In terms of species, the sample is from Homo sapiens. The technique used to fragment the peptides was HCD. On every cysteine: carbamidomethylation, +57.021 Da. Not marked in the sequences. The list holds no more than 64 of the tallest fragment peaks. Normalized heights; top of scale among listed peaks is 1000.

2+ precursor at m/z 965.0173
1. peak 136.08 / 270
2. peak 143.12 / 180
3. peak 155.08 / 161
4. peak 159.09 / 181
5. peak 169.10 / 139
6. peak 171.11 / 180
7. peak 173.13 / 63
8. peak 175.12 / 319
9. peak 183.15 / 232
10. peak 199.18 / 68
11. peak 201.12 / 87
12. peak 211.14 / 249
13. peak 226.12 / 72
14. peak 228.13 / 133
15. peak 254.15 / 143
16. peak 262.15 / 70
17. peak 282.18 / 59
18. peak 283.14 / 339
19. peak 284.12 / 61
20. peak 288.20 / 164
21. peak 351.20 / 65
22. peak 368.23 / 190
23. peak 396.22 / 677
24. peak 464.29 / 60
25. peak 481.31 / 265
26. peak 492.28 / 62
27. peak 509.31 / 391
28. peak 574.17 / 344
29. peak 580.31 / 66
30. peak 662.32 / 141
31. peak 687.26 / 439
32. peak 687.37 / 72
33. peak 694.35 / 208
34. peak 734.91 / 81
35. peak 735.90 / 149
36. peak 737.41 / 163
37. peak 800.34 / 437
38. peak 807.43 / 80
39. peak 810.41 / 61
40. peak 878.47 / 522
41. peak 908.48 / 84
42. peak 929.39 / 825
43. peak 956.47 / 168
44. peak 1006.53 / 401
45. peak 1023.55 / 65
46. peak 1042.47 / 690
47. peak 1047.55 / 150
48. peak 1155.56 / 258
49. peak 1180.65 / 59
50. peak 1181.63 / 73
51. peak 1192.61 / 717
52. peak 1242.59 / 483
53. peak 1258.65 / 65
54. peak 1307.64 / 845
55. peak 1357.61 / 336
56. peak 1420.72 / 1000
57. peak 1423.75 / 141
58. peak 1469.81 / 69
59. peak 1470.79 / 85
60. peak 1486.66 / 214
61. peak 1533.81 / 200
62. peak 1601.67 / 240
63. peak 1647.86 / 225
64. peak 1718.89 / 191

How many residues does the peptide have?
Residues: 16.

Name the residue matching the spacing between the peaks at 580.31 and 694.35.
The peaks are 114.04 apart, matching asparagine (N) with residue mass 114.04.

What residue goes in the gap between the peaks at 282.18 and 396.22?
That is a gap of 114.04, so it matches asparagine (N) (residue mass 114.04).

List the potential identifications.
LPANILDWQALNYEIR (prob. 99%)

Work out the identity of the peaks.
136.08 -> Imm-Y, 159.09 -> Imm-W, 169.10 -> int. PA, 175.12 -> y1, 183.15 -> a2, 211.14 -> b2, 228.13 -> int. NI, 282.18 -> b3, 283.14 -> int. PAN, 288.20 -> y2, 368.23 -> a4, 396.22 -> b4, 481.31 -> a5, 492.28 -> b5-17, 509.31 -> b5, 580.31 -> y4, 694.35 -> y5, 737.41 -> b7, 807.43 -> y6, 878.47 -> y7, 908.48 -> y15^2, 1006.53 -> y8, 1192.61 -> y9, 1307.64 -> y10, 1420.72 -> y11, 1533.81 -> y12, 1647.86 -> y13, 1718.89 -> y14